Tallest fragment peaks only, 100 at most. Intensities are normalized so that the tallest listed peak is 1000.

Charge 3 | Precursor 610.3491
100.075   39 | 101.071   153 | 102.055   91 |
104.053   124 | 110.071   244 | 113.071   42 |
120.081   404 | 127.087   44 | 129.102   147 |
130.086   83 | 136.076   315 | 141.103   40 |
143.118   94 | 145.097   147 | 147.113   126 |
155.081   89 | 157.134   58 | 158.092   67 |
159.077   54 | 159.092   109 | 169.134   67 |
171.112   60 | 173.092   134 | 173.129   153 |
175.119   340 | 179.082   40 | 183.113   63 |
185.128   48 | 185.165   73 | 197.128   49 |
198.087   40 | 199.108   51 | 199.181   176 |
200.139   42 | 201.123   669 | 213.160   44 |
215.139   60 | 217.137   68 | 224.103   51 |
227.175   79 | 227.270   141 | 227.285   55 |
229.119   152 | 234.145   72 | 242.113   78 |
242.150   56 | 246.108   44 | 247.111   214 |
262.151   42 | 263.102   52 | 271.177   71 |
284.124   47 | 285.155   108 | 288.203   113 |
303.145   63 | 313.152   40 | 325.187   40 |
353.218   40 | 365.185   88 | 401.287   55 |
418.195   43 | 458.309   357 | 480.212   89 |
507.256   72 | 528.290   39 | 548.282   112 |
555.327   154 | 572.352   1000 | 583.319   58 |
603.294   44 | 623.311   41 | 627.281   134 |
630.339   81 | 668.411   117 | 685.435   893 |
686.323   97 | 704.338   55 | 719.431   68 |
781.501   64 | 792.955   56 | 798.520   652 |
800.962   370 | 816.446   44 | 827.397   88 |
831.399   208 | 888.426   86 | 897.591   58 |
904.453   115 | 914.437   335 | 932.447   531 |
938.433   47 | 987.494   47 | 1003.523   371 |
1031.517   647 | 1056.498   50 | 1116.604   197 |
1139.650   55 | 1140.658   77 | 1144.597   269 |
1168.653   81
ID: DLYRPGETVILNGLLR
Assignment confidence: 99%
Molecular formula: C82H137N23O24 | Calculated monoisotopic mass: 1828.0207 Da | Precursor error: +2.6 ppm | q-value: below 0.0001 | Precursor neutral mass: 1828.025 Da
Peaks accounted for: 175.119 y1; 288.203 y2; 401.287 y3; 458.309 y4; 572.352 y5; 685.435 y6; 798.520 y7; 897.591 y8; 719.431 y13 2+; 800.962 y14 2+; 229.119 b2; 548.282 b4; 831.399 b7; 932.447 b8; 1031.517 b9; 1144.597 b10; 158.092 y1-NH3; 271.177 y2-NH3; 555.327 y5-NH3; 668.411 y6-NH3; 914.437 b8-H2O; 507.256 b9-H2O 2+; 201.123 a2; 904.453 a8; 1003.523 a9; 1116.604 a10; 127.087 PG-CO internal; 143.118 GL-CO internal; 155.081 PG internal; 171.112 GL internal; 185.165 VI-CO internal; 199.181 IL-CO internal; 213.160 VI internal; 227.175 IL internal; 284.124 PGE internal; 285.155 LNG internal; 102.055 Imm-E; 136.076 Imm-Y

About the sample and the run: The digest was prepared with trypsin. Fragmentation used: HCD.